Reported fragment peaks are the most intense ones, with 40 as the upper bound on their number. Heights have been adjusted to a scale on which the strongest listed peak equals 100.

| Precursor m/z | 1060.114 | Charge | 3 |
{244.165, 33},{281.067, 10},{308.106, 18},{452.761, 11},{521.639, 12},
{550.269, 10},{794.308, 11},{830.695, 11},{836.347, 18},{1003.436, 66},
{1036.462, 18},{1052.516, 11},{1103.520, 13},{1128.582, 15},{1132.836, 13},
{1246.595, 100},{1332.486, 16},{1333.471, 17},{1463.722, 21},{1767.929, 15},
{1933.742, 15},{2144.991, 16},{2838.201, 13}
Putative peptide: FC(cam)ASGPHNGEDC(cam)PSWMVPISIC(cam)TSEDPK
Confidence: low
Measured neutral mass: 3177.320 Da
Peaks accounted for:
- 1246.595: y11+
- 244.165: y2+
- 836.347: y7+
- 1036.462: y9+
- 308.106: b2+

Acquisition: The specimen is from Sparus aurata. The sample: material: skin mucus; treatment: hypoxia. Digestion was done with trypsin. Instrument: Q Exactive.